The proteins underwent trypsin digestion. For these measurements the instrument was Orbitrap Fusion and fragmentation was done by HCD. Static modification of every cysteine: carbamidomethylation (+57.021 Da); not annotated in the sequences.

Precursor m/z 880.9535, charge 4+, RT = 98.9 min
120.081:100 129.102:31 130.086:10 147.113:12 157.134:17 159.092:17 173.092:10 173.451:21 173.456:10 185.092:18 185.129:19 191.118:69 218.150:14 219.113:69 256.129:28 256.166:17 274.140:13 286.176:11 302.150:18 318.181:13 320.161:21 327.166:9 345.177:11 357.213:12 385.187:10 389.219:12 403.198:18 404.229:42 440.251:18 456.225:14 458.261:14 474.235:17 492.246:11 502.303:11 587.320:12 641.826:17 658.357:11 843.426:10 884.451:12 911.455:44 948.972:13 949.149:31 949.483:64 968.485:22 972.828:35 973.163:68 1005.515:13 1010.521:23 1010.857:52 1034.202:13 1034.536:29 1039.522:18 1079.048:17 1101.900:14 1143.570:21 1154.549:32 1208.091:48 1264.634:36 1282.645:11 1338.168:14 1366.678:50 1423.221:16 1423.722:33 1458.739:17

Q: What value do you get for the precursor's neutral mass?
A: Applying (m/z − 1.00728) × 4 yields 3519.785 Da.

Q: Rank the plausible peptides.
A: FATTALALGFIEEFLEKEEVKDASGSYAVWAK
Estimated probability: 0.99

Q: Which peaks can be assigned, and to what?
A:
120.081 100 immonium F
129.102 31 y1-H2O
130.086 10 y1-NH3
147.113 12 y1
157.134 17 internal AL-CO
159.092 17 immonium W
173.092 10 internal AT
173.451 21 ?
173.456 10 ?
185.092 18 ?
185.129 19 internal AL
191.118 69 a2
218.150 14 y2
219.113 69 b2
256.129 28 internal ATT-H2O
256.166 17 internal ALA
274.140 13 internal ATT
286.176 11 internal TAL
302.150 18 b3-H2O
318.181 13 internal LGF
320.161 21 b3
327.166 9 ?
345.177 11 internal ATTA
357.213 12 internal EVK
385.187 10 ?
389.219 12 internal ALGF
403.198 18 b4-H2O
404.229 42 y3
440.251 18 ?
456.225 14 ?
458.261 14 ?
474.235 17 b5-H2O
492.246 11 b5
502.303 11 ?
587.320 12 b6-H2O
641.826 17 y12++
658.357 11 b7-H2O
843.426 10 y22+++
884.451 12 y16++
911.455 44 y24+++
948.972 13 y17++
949.149 31 y25+++
949.483 64 y25+++ M+1
968.485 22 y9
972.828 35 y26+++
973.163 68 y26+++ M+1
1005.515 13 y18++
1010.521 23 y27+++
1010.857 52 y27+++ M+1
1034.202 13 y28+++
1034.536 29 y28+++ M+1
1039.522 18 y10
1079.048 17 y19++
1101.900 14 ?
1143.570 21 y20++
1154.549 32 y11
1208.091 48 y21++
1264.634 36 y22++
1282.645 11 y12
1338.168 14 y23++
1366.678 50 y24++
1423.221 16 y25++
1423.722 33 y25++ M+1
1458.739 17 y26++